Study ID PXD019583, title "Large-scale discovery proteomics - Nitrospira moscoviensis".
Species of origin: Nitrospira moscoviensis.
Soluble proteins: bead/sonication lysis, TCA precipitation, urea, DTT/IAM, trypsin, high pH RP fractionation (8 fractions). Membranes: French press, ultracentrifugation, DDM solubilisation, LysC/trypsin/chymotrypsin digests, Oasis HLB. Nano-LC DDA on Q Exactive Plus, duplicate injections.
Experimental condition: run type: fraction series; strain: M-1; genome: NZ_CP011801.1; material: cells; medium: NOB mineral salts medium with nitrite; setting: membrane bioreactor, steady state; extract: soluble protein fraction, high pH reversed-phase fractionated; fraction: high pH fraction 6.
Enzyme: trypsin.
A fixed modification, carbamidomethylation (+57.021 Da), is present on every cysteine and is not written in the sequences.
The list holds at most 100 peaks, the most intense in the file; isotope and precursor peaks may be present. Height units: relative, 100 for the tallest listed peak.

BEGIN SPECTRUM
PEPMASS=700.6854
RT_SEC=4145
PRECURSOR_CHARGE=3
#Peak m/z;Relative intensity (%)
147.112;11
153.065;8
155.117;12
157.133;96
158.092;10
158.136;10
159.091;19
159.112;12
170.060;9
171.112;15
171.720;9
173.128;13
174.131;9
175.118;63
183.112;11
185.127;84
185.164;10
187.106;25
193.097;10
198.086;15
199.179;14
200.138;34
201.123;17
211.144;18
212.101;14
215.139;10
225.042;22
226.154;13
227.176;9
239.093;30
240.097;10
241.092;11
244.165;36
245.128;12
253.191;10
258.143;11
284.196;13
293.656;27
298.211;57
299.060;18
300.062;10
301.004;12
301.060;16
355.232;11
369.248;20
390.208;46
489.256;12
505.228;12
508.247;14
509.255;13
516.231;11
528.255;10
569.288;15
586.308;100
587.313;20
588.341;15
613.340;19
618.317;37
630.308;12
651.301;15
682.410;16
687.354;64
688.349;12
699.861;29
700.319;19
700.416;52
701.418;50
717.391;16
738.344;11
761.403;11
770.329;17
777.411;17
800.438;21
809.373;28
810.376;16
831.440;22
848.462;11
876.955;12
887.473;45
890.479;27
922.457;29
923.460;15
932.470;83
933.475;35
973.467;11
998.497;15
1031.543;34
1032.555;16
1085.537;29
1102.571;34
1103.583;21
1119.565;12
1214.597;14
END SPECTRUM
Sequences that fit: {"LAQTEHELYQSLTPWQR": 0.99}
Modifications: none | Calculated mass: 2099.0436 Da | Matched intensity: 33% | Bonds covered: 9 of 16 | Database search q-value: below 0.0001 | Protein's organism: Nitrospira moscoviensis | Precursor neutral mass: 2099.034 Da | Residues the ladder does not order: L1-A2, Q3-E7, Y9-Q10, W15-Q16
What each peak is: 175.118 [y1+]; 489.256 [y3+]; 245.128 [y3++]; 586.308 [y4+]; 293.656 [y4++]; 687.354 [y5+]; 800.438 [y6+]; 887.473 [y7+]; 185.127 [b2+]; 809.373 [b7+]; 922.457 [b8+]; 158.092 [y1-NH3+]; 569.288 [y4-NH3+]; 998.497 [y8-NH3+]; 157.133 [a2+]; 159.091 [imm(W)]; 158.136 [a2+ 13C]; 587.313 [y4+ 13C]; 810.376 [b7+ 13C]; 923.460 [b8+ 13C]